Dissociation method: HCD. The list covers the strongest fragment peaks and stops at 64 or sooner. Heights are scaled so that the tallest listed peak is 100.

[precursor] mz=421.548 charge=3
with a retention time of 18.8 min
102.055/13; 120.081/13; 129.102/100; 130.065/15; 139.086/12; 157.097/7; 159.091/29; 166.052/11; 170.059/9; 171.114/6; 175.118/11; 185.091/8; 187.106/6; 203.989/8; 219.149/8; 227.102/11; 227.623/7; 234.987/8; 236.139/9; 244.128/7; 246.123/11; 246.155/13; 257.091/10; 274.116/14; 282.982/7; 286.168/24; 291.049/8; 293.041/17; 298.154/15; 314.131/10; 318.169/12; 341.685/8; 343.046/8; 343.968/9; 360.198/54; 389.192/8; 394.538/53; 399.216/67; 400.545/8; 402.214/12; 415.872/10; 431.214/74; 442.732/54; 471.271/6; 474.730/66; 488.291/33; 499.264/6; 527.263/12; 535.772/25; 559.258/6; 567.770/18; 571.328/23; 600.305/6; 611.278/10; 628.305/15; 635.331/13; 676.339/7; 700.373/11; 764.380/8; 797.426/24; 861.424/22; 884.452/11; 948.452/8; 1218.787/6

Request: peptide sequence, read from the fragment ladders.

The precursor has m/z 421.548 and charge 3+, which gives a neutral mass of 1261.622 Da.

y ions in order from the C-terminus, measured from water plus a proton (19.018):
y1 175.118: +156.100 = R
y2 246.155: +71.037 = A
y3 360.198: +114.043 = N
y4 488.291: +128.093 = K
y5 635.331: +147.040 = M(+15.99)
y7 861.424: +226.093 = a gap that fits E + P (order open)
y8 948.452: +87.028 = S
Beyond the last y ion, up to the whole peptide (MH+): 314.18 = a gap that fits K + W (order open)

Stepping through the b ions from the N-terminus, beginning from a proton (1.007):
b? 402.214: +401.207 = an unread stretch
b? 499.264: +97.050 = P
b? 628.305: +129.041 = E

Combined: <314.18>SPEM[+15.9949]KNAR. These steps give only the mass of each gap.

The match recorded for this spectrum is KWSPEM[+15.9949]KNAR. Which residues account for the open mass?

The gap of 314.18 is KW, calculated 314.174.
Total: 1261.624 Da calculated, 1261.622 Da from the precursor.

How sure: 0.99
Fragment ions: 102.06 [imm. E]; 159.09 [imm. W]; 175.12 [y_1]; 236.14 [y_4-NH3^2]; 246.16 [y_2]; 286.17 [y_5-CH4SO^2]; 298.15 [b_2-NH3]; 314.13 [int SPE]; 318.17 [y_5^2]; 360.20 [y_3]; 399.22 [y_7-CH4SO^2]; 402.21 [b_3]; 415.87 [precursor-NH3^3]; 431.21 [y_7^2]; 442.73 [y_8-CH4SO^2]; 471.27 [a_4]; 474.73 [y_8^2]; 488.29 [y_4]; 499.26 [b_4]; 535.77 [y_9-CH4SO^2]; 559.26 [y_9-NH3^2]; 567.77 [y_9^2]; 571.33 [y_5-CH4SO]; 611.28 [b_5-NH3]; 628.31 [b_5]; 635.33 [y_5]; 700.37 [y_6-CH4SO]; 797.43 [y_7-CH4SO]; 861.42 [y_7]; 884.45 [y_8-CH4SO]; 948.45 [y_8]